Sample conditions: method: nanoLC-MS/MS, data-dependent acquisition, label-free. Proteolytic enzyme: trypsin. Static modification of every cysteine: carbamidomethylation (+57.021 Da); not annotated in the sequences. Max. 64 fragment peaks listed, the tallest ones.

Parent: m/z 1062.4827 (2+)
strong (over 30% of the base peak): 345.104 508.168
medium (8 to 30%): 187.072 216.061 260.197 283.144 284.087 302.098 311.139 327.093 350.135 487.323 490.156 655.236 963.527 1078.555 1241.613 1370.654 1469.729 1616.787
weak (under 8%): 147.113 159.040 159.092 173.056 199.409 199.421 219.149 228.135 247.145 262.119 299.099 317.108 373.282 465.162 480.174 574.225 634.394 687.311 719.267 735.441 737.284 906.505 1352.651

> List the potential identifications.
(carb)-DGEYFVEYDGGNTFNILK, high, 90%

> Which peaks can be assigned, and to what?
y1+: 147.113
b1+: 159.040
internal DG: 173.056
internal GE: 187.072
b2+: 216.061
internal FV-CO: 219.149
internal NI: 228.135
internal FV: 247.145
y2+: 260.197
internal FN: 262.119
internal YF-CO: 283.144
internal YF: 311.139
a3+: 317.108
b3-H2O+: 327.093
b3+: 345.104
internal GEY: 350.135
y3+: 373.282
internal EYDG: 465.162
a4+: 480.174
y4+: 487.323
b4-H2O+: 490.156
b4+: 508.168
y5+: 634.394
b5+: 655.236
y6+: 735.441
y8+: 906.505
y9+: 963.527
y10+: 1078.555
y11+: 1241.613
y12-H2O+: 1352.651
y12+: 1370.654
y13+: 1469.729
y14+: 1616.787

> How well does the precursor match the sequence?
The error is +1.2 ppm relative to the theoretical m/z of 1062.4815.